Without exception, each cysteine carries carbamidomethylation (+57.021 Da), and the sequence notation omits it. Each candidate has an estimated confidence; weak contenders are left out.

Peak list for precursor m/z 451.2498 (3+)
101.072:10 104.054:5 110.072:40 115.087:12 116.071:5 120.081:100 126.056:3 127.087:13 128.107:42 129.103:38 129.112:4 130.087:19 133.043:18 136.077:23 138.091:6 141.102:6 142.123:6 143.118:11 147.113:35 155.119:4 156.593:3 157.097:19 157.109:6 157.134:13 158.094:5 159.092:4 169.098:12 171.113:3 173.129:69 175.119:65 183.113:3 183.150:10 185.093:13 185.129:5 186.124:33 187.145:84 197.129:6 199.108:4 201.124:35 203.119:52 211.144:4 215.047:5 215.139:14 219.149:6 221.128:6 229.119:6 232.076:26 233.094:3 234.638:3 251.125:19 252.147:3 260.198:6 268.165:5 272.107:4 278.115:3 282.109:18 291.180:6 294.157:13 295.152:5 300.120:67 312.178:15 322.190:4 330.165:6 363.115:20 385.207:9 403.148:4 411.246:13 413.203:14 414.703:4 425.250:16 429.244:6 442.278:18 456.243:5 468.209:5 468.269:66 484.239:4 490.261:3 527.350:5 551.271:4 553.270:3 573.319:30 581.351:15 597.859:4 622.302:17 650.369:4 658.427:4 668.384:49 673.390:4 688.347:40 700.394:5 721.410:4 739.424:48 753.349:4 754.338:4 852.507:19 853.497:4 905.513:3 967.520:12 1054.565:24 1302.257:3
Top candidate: VTPSDLASLGVHR, probability 0.99
Precursor error: +1.5 ppm
Cleavages seen: 11 of 12
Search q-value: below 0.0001
Protein match: Aminomethyltransferase (NCU02727, Q7SGC2)
Species: Neurospora crassa
Interpreted peaks: 110.072 imm H; 129.112 imm R; 156.593 y2 2+; 157.109 y1-H2O; 158.094 y1-NH3; 173.129 a2; 175.119 y1; 183.113 b2-H2O; 201.124 b2; 234.638 y4 2+; 282.109 int. PSD-H2O; 291.180 y5 2+; 294.157 int. GVH; 295.152 y2-NH3; 300.120 int. PSD; 312.178 y2; 385.207 b4; 411.246 y3; 413.203 int. PSDL; 468.269 y4; 484.239 int. PSDLA; 581.351 y5; 650.369 y6-H2O; 668.384 y6; 721.410 y7-H2O; 739.424 y7; 852.507 y8; 1054.565 y10

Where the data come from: Organism(s): Neurospora crassa. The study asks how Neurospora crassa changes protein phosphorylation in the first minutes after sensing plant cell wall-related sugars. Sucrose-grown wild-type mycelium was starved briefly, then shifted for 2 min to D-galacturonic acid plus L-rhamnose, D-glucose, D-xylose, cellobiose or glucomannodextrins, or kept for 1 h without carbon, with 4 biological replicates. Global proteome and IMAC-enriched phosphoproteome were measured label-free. Experimental condition: strain: FGSC 2489; genotype: wild type; medium: Vogel's salts, pre-grown on 2% sucrose; treatment: cellobiose; dose: 0.5%; time: 2 minute. Digest: trypsin. Analysis was carried out on Q Exactive.